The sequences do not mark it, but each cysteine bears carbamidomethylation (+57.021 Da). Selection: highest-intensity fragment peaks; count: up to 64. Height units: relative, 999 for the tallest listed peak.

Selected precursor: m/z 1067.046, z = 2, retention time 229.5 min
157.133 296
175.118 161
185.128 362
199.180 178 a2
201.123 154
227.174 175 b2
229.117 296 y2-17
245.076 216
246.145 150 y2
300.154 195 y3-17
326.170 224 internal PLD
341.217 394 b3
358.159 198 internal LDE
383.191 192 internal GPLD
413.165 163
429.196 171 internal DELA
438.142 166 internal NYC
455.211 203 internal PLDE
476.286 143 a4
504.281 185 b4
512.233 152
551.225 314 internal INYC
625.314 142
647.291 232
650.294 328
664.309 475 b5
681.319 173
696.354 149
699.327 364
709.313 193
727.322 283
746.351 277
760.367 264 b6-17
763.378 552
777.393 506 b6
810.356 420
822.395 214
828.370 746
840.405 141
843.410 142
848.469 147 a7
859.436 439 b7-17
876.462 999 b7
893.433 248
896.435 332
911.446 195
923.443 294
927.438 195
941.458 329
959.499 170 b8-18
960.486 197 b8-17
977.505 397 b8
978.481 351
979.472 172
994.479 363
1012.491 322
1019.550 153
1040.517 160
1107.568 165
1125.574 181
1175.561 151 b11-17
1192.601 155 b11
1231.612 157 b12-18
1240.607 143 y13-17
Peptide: LINYCLVTGGTGPLDELAIN [90%]
Modified residues: only the fixed ones
Chemical formula: C94H153N23O31S
Calculated mass: 2132.0824 Da
Intensity explained: 44%
Neutral mass: 2132.077 Da
Peptide ends: one end was not made by the enzyme
Residues the ladder does not order: G9-T11, G12-A18, I19-N20

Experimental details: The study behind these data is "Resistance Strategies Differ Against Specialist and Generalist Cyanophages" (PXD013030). Sample details: organism: Synechococcus; treatment: cyanophage infection. Proteins were proteolysed with trypsin. Precursors were fragmented using HCD; instrument: Q Exactive.